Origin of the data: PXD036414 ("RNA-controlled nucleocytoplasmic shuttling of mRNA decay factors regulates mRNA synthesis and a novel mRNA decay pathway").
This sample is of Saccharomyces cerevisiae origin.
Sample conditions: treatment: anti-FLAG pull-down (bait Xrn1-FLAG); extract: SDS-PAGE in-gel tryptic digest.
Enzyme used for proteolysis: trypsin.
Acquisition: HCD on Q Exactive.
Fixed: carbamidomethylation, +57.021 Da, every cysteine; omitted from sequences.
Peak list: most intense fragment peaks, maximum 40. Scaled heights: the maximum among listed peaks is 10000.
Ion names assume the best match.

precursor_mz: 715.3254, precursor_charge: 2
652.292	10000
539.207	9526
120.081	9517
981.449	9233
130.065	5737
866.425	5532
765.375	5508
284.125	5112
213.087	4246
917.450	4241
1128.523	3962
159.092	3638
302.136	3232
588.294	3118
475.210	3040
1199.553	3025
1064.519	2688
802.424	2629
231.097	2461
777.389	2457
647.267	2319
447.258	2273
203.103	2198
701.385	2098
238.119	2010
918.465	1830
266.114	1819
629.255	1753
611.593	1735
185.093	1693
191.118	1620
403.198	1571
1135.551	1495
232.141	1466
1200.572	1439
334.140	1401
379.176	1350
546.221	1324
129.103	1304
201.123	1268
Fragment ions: y(2) +GR 232.141, y(3) +M[Oxidation] 379.176, y(4) +C 539.207, y(5) +I 652.292, y(6) +L 765.375, y(7) +T 866.425, y(8) +D 981.449, y(9) +F 1128.523, y(10) +A 1199.553, b(2) +ET 231.097, b(3) +A 302.136, y(4)-CH4SO 475.210, y(5)-CH4SO 588.294, y(7)-CH4SO 802.424, y(8)-CH4SO 917.450, y(9)-CH4SO 1064.519, y(10)-CH4SO 1135.551, b(2)-H2O 213.087, b(3)-H2O 284.125, b(5)-H2O 546.221, b(6)-H2O 647.267, a(2) 203.103, int AFD 334.140, imm(F) 120.081
What it could be:
1. ETAFDTLICM[Oxidation]GR - secure
Calculated monoisotopic mass: 1428.6377 Da
Error: -1.0 ppm
Protein match: Ribosomal RNA-processing protein 12 (RRP12, Q12754)
Location: 843-854
Precursor neutral mass: 1428.636 Da